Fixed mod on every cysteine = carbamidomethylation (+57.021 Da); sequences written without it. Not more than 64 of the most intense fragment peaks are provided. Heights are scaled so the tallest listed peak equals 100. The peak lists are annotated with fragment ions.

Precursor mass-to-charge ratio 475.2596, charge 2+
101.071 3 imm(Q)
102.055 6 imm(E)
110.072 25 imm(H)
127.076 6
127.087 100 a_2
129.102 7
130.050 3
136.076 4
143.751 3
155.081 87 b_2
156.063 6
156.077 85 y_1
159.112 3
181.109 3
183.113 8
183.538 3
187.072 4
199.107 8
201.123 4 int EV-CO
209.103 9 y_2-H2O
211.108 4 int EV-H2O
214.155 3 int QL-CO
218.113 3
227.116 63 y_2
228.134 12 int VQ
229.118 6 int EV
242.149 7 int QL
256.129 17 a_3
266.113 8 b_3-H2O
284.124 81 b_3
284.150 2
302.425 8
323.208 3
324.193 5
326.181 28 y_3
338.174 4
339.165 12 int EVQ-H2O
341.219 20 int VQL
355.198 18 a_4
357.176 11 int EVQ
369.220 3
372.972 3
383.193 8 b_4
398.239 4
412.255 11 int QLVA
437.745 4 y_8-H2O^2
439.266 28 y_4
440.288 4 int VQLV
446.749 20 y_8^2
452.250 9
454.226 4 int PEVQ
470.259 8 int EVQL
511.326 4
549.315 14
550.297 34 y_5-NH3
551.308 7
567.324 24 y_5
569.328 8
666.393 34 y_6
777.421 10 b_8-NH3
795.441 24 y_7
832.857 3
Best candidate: GPEVQLVAH
Certainty: very high
PTMs: none
Formula: C42H68N12O13
Monoisotopic mass: 948.5029 Da
Error: +1.9 ppm
Explained intensity: 86%
Precursor neutral mass: 948.505 Da
Termini: one end was not made by the enzyme
Order not fixed by the main ion series: none

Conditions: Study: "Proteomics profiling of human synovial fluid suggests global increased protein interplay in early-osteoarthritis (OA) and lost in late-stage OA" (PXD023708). Material from Homo sapiens was analysed. Experimental condition: material: synovial fluid; clinical group: knee osteoarthritis. Digest: trypsin. Mass spectrometer Q Exactive HF-X, fragmentation HCD.